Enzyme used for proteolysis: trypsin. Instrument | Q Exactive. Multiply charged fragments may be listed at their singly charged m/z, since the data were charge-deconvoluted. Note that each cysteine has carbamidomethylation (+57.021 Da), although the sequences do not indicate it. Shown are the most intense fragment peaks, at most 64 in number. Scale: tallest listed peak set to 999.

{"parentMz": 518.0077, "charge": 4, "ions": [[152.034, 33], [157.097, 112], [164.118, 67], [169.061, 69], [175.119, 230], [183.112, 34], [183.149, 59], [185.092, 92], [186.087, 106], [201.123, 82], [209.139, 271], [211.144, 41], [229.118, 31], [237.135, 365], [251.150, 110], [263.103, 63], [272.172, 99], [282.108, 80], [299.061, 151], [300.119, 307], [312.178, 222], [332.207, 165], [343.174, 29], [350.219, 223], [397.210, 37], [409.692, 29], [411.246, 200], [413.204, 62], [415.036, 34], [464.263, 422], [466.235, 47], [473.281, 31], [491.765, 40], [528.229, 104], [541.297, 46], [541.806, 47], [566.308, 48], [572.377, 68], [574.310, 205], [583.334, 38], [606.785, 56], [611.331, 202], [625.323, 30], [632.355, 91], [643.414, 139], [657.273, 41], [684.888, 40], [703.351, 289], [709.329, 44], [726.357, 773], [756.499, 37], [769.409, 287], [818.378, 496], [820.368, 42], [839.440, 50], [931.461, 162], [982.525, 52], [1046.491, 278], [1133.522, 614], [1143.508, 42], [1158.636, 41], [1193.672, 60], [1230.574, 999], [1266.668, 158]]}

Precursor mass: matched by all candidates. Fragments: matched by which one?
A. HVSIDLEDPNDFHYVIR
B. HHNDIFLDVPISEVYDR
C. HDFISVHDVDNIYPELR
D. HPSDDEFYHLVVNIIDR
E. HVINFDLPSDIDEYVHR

E
Count of matched b and y ions: 2 for A, 1 for B, 1 for C, 1 for D and 18 for E.

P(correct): 99%
Fragment matches:
157.097 int. PS-CO
175.119 y1
183.149 int. LP-CO
185.092 int. PS
201.123 int. DL-CO
209.139 a2
211.144 int. LP
229.118 int. DL
237.135 b2
263.103 int. FD
282.108 int. PSD-H2O
300.119 int. PSD
312.178 y2
332.207 b3-H2O
343.174 y5-H2O++
350.219 b3
409.692 y6++
411.246 y3
413.204 int. DLPS
464.263 b4
466.235 y7++
528.229 int. PSDID
574.310 y4
583.334 a5
606.785 y10-H2O++
611.331 b5
657.273 int. PSDIDE
703.351 y5
709.329 b6-NH3
726.357 b6
818.378 y6
839.440 b7
931.461 y7
1046.491 y8
1133.522 y9
1230.574 y10